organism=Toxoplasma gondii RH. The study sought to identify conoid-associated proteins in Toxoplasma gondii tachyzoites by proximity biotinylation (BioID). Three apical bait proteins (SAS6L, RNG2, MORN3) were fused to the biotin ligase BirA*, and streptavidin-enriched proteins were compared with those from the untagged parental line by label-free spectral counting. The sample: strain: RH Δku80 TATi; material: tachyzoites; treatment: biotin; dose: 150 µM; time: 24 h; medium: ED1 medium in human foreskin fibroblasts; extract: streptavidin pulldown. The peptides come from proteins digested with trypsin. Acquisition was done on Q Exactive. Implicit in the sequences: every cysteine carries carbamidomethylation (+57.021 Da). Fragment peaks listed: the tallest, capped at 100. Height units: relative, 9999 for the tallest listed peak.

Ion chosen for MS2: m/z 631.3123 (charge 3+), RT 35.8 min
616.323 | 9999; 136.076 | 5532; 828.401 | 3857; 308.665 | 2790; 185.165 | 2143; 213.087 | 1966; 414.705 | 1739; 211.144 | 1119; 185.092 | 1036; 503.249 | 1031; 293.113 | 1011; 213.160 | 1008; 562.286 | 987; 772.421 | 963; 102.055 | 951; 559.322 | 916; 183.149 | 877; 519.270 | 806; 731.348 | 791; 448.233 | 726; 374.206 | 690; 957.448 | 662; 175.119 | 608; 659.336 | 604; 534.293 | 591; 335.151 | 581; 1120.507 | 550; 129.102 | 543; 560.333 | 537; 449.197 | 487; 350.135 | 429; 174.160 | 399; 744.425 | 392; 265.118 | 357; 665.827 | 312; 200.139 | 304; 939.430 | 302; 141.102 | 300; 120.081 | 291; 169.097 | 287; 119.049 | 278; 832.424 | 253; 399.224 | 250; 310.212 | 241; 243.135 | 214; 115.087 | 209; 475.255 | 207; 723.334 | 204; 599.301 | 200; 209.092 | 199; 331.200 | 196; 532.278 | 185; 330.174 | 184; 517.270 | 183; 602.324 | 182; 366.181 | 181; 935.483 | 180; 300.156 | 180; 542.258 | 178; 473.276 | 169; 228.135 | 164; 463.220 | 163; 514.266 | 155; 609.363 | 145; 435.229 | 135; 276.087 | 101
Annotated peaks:
E immonium: 102.055
Y immonium: 136.076
internal PA-CO: 141.102
internal PA: 169.097
y1: 175.119
internal PL-CO: 183.149
internal PD-CO: 185.092
a2: 185.165
internal PL: 211.144
internal PD: 213.087
b2: 213.160
internal IE: 243.135
internal YE-CO: 265.118
internal YE: 293.113
internal IEG: 300.156
y5²⁺: 308.665
y2: 335.151
internal EGY: 350.135
y6²⁺: 366.181
internal YPL: 374.206
b4: 399.224
y7²⁺: 414.705
y3: 448.233
internal IEGY: 463.220
internal PLYE: 503.249
y4: 519.270
a5: 534.293
b5: 562.286
y5-NH3: 599.301
y5: 616.323
b6: 659.336
y11²⁺: 665.827
y6: 731.348
a7: 744.425
b7: 772.421
y7: 828.401
b8: 935.483
y8-H2O: 939.430
y8: 957.448
y9: 1120.507
Matches: {"VIEGYPLYEPDPALCR": "near certain, 99%"}
Mods: only the fixed ones | Chemical formula: C86H130N20O26S | Calculated monoisotopic mass: 1890.9186 Da | Explained intensity: 87% | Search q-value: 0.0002 | Protein match: Uncharacterized protein (BN1205_062040, V4YRN2) | Position in protein: 471-486 | Species: Toxoplasma gondii | Precursor neutral mass: 1890.915 Da